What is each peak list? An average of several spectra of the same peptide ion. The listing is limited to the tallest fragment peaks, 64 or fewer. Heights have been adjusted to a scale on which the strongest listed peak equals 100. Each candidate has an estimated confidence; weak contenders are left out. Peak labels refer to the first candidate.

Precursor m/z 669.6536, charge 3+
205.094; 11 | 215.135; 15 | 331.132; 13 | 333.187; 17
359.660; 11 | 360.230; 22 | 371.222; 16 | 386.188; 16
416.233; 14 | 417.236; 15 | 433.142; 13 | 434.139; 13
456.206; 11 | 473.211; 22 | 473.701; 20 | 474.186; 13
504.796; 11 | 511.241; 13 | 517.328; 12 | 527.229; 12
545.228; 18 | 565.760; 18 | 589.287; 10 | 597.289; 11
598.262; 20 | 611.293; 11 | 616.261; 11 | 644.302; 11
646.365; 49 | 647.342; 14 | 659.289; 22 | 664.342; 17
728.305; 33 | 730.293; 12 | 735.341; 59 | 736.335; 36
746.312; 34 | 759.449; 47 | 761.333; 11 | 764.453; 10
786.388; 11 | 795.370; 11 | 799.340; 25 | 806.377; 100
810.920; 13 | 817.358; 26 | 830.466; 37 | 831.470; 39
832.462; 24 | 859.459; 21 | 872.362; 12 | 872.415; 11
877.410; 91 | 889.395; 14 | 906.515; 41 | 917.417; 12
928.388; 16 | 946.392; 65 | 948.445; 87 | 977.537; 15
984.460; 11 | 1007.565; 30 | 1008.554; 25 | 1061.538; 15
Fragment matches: 806.377 is y6; 877.410 is y7; 948.445 is y8; 946.392 is b8; 735.341 is y5; 736.335 is y5 isotope; 746.312 is b6; 728.305 is b6-H2O; 817.358 is b7; 799.340 is b7-H2O; 473.211 is b4; 659.289 is b5; 473.701 is b8 2+; 565.760 is b10 2+; 333.187 is y2; 928.388 is b8-H2O; 1061.538 is y9; 474.186 is internal-WSAE; 359.660 is y5-NH3 2+
Interpretation: (ac)-AAC(cam)KWSAELAAAC(cam)EIWK
ID confidence: moderate
Could also be: AAC(cam)K(ac)WSAELAAAC(cam)EIWK (very weak)
Same sequence; the site is what is uncertain.
From protein: Ribulose bisphosphate carboxylase large chain (rbcL, P00874)
Position in protein: 447-463
Organism: Zea mays

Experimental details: Biological source: Zea mays. The fragments were produced by CID.